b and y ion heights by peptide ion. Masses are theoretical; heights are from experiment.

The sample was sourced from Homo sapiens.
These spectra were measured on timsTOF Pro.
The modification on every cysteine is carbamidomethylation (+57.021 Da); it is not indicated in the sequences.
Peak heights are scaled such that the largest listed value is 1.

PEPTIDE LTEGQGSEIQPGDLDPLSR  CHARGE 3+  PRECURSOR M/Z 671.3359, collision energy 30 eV
Mz=215.139 I=0.55 ion=b2, Mz=472.288 I=0.73 ion=y4, Mz=485.254 I=0.79 ion=y9^2, Mz=529.262 I=0.39 ion=b5, Mz=549.283 I=0.40 ion=y10^2,
Mz=586.283 I=0.34 ion=b6, Mz=587.315 I=1.00 ion=y5, Mz=673.315 I=0.43 ion=b7, Mz=700.399 I=0.33 ion=y6, Mz=802.358 I=0.57 ion=b8,
Mz=806.402 I=0.40 ion=y15^2, Mz=815.426 I=0.33 ion=y7, Mz=834.913 I=0.39 ion=y16^2, Mz=872.447 I=0.39 ion=y8, Mz=899.434 I=0.17 ion=y17^2,
Mz=915.442 I=0.53 ion=b9, Mz=969.500 I=0.57 ion=y9, Mz=1043.500 I=0.25 ion=b10, Mz=1097.559 I=0.12 ion=y10

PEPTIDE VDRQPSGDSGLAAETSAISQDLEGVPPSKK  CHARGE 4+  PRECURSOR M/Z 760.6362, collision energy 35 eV
Mz=428.201 I=0.41 ion=b8^2, Mz=459.293 I=0.45 ion=y4, Mz=499.262 I=0.39 ion=b4, Mz=500.228 I=0.38 ion=b10^2, Mz=556.345 I=1.00 ion=y5,
Mz=683.347 I=0.14 ion=b6, Mz=740.369 I=0.40 ion=b7, Mz=855.396 I=0.53 ion=b8, Mz=893.465 I=0.70 ion=y17^2, Mz=928.984 I=0.51 ion=y18^2,
Mz=942.428 I=0.20 ion=b9, Mz=964.502 I=0.37 ion=y19^2, Mz=999.449 I=0.05 ion=b10

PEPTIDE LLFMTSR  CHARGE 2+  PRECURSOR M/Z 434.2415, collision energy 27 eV
Mz=262.151 I=0.32 ion=y2, Mz=363.199 I=0.27 ion=y3, Mz=494.239 I=0.55 ion=y4, Mz=606.332 I=0.16 ion=b5, Mz=641.308 I=1.00 ion=y5,
Mz=754.392 I=0.18 ion=y6

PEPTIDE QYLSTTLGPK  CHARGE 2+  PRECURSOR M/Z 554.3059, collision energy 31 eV
Mz=301.187 I=0.38 ion=y3, Mz=414.271 I=0.22 ion=y4, Mz=492.245 I=0.23 ion=b4, Mz=515.319 I=0.23 ion=y5, Mz=616.366 I=1.00 ion=y6,
Mz=694.341 I=0.27 ion=b6, Mz=703.398 I=0.82 ion=y7, Mz=816.483 I=0.42 ion=y8, Mz=979.546 I=0.36 ion=y9

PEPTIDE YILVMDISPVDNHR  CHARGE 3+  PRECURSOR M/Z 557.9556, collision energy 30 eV
Mz=277.155 I=0.64 ion=b2, Mz=312.178 I=0.45 ion=y2, Mz=320.662 I=0.36 ion=y5^2, Mz=369.188 I=0.46 ion=y6^2, Mz=390.239 I=0.61 ion=b3,
Mz=412.704 I=0.46 ion=y7^2, Mz=426.221 I=0.80 ion=y3, Mz=469.246 I=0.29 ion=y8^2, Mz=489.307 I=0.52 ion=b4, Mz=526.760 I=0.32 ion=y9^2,
Mz=541.248 I=0.78 ion=y4, Mz=592.280 I=0.33 ion=y10^2, Mz=640.316 I=0.78 ion=y5, Mz=641.814 I=0.33 ion=y11^2, Mz=698.356 I=0.96 ion=y12^2,
Mz=735.375 I=0.33 ion=b6, Mz=737.369 I=1.00 ion=y6, Mz=824.401 I=0.56 ion=y7, Mz=848.459 I=0.41 ion=b7, Mz=937.485 I=0.36 ion=y8,
Mz=1052.512 I=0.15 ion=y9, Mz=1183.552 I=0.22 ion=y10, Mz=1282.621 I=0.25 ion=y11

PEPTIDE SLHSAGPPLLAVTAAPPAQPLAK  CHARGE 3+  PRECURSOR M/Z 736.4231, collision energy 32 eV
Mz=325.666 I=0.29 ion=b7^2, Mz=331.234 I=0.13 ion=y3, Mz=338.182 I=0.28 ion=b3, Mz=374.193 I=0.29 ion=b8^2, Mz=411.248 I=0.57 ion=y8^2,
Mz=425.214 I=0.13 ion=b4, Mz=428.287 I=0.41 ion=y4, Mz=430.735 I=0.44 ion=b9^2, Mz=446.766 I=0.31 ion=y9^2, Mz=482.285 I=0.28 ion=y10^2,
Mz=487.277 I=0.80 ion=b10^2, Mz=496.251 I=0.32 ion=b5, Mz=522.795 I=0.44 ion=b11^2, Mz=532.809 I=0.22 ion=y11^2, Mz=553.273 I=0.33 ion=b6,
Mz=556.345 I=0.27 ion=y5, Mz=572.330 I=0.22 ion=b12^2, Mz=622.854 I=0.07 ion=b13^2, Mz=650.326 I=0.31 ion=b7, Mz=658.372 I=0.31 ion=b14^2,
Mz=693.891 I=0.43 ion=b15^2, Mz=724.435 I=0.23 ion=y7, Mz=742.417 I=0.25 ion=b16^2, Mz=747.378 I=0.35 ion=b8, Mz=821.488 I=1.00 ion=y8,
Mz=860.462 I=0.57 ion=b9, Mz=892.525 I=0.41 ion=y9, Mz=963.562 I=0.57 ion=y10, Mz=973.547 I=0.14 ion=b10, Mz=1044.584 I=0.20 ion=b11,
Mz=1064.610 I=0.10 ion=y11, Mz=1143.652 I=0.20 ion=b12, Mz=1163.678 I=0.26 ion=y12, Mz=1347.799 I=0.03 ion=y14

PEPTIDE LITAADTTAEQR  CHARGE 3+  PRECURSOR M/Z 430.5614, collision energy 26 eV
Mz=303.178 I=0.64 ion=y2, Mz=328.223 I=0.25 ion=b3, Mz=399.260 I=0.19 ion=b4, Mz=432.220 I=0.94 ion=y3, Mz=470.297 I=0.56 ion=b5,
Mz=503.257 I=0.45 ion=y4, Mz=604.305 I=1.00 ion=y5, Mz=686.372 I=0.17 ion=b7, Mz=705.353 I=0.30 ion=y6, Mz=820.380 I=0.25 ion=y7,
Mz=891.417 I=0.26 ion=y8

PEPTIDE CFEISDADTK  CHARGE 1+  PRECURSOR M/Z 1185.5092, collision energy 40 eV
Mz=434.225 I=1.00 ion=y4, Mz=549.251 I=0.60 ion=y5, Mz=550.233 I=0.80 ion=b4, Mz=752.292 I=0.34 ion=b6, Mz=938.356 I=0.50 ion=b8,
Mz=1039.404 I=0.38 ion=b9

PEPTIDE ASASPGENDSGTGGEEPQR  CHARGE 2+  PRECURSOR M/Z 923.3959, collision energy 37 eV
Mz=317.146 I=0.56 ion=b4, Mz=400.230 I=1.00 ion=y3, Mz=529.273 I=0.33 ion=y4, Mz=829.332 I=0.79 ion=b9, Mz=873.406 I=0.77 ion=y8,
Mz=1132.487 I=0.55 ion=y11, Mz=1529.646 I=0.40 ion=y15